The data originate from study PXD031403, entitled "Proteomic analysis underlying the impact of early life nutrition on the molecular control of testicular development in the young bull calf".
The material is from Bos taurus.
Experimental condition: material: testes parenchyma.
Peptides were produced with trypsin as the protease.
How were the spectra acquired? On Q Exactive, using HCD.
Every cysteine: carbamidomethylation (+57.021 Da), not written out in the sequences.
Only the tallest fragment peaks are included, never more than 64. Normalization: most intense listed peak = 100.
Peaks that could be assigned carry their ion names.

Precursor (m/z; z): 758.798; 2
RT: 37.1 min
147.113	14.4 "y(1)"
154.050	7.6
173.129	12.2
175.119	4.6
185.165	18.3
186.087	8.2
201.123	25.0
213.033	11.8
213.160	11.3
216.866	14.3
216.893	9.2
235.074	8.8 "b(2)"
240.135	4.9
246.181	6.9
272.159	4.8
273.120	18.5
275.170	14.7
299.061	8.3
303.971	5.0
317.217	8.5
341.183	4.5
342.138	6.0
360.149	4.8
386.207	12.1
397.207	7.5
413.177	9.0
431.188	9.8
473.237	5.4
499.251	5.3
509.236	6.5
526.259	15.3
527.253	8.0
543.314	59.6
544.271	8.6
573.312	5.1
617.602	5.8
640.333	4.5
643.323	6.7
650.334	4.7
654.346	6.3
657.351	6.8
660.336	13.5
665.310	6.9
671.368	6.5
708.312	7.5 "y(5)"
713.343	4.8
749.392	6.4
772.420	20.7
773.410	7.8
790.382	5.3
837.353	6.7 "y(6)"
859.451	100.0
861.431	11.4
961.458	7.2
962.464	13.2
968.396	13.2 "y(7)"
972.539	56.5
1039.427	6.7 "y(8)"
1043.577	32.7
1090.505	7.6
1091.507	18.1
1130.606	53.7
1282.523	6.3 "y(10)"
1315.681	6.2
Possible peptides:
1. SM(ox)NEAMEWM(ox)NNK (probable, 90%)
Molecular formula: C60H93N17O23S3; Calculated monoisotopic mass: 1515.5792 Da; Share of listed intensity explained: 8%; Bonds covered: 6 of 11; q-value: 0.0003; Taxon: Bos taurus
Looks chimeric with: LSGQSAISTQPEAVK [z=2] - 201.123 = b(2) | 246.181 = y(2) | 317.217 = y(3) | 473.237 = b(5) | 543.314 = y(5) | 544.271 = b(6) | 657.351 = b(7) | 671.368 = y(6) | 772.420 = y(7) | 859.451 = y(8) | 972.539 = y(9) | 1043.577 = y(10) | 1130.606 = y(11) | 1315.681 = y(13)